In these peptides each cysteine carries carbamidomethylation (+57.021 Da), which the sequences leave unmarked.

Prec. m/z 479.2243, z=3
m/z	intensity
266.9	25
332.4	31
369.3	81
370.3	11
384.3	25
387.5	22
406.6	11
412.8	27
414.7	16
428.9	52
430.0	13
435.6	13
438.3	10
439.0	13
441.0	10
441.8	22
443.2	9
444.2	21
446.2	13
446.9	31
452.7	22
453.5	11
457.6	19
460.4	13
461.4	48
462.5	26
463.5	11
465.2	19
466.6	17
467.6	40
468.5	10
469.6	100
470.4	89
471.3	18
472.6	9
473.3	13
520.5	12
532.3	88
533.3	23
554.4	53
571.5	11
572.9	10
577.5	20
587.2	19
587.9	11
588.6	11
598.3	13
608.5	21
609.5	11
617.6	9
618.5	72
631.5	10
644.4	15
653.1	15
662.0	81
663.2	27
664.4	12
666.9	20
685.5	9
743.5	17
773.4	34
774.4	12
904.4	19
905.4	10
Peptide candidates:
* FSYRGYEPSSSR: strong
Modified residues: none
Calculated monoisotopic mass: 1434.6528 Da
Error: -1.2 ppm
Explained intensity: 6%
Bond coverage: 3 of 11
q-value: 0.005
Species: Magallana gigas
Assigned peaks: 441.8 -> y8²⁺, 554.4 -> b4, 587.9 -> b10²⁺, 631.5 -> b11²⁺

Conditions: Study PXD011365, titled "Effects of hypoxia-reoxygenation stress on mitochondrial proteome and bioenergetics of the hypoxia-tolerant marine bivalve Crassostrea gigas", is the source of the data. Species: Magallana gigas. Recorded for this sample: material: gill mitochondria; extract: phosphoprotein-enriched mitochondrial proteins. The peptides come from proteins digested with trypsin. Fragment tolerance: 0.5 m/z.